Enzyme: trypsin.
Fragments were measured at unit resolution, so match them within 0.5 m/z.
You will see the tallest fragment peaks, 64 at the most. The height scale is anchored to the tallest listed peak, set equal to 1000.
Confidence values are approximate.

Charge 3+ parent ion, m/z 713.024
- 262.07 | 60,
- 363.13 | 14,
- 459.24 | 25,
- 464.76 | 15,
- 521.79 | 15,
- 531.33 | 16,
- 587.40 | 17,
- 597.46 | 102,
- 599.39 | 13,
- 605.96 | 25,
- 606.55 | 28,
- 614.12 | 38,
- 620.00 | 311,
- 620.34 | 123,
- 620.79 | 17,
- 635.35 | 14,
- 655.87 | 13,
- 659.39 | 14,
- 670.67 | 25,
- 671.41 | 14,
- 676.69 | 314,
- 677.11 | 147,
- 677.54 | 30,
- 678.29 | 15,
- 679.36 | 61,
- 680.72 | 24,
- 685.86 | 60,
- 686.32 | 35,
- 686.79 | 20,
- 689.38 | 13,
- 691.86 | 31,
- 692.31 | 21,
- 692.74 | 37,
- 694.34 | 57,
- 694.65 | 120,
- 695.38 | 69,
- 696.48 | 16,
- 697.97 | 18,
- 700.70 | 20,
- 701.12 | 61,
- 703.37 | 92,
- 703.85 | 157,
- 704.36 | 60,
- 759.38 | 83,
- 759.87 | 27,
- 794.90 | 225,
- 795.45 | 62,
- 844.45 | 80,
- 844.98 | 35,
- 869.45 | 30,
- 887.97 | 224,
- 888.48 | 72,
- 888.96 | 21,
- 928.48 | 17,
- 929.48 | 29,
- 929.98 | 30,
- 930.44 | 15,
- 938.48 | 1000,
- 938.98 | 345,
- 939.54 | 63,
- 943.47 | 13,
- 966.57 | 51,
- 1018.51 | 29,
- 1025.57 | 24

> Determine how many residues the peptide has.
Its length is 20 residues.

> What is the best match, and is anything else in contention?
* TC[Carbamidomethyl]TSVAFTQVNPEDKGALAK, 99%

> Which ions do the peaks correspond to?
262.07 b2; 459.24 y5; 620.34 b6; 677.11 y13-H2O²⁺; 685.86 y13²⁺; 759.38 y14²⁺; 794.90 y15²⁺; 844.45 y16²⁺; 887.97 y17²⁺; 938.48 y18²⁺; 1018.51 y19²⁺

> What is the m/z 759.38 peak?
The annotation at m/z 759.38 is y14²⁺, which stands for the last 14 residues (FTQVNPEDKGALAK), charge 2+.

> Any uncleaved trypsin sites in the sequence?
It contains 1, located after K15.

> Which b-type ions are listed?
b2 and b6.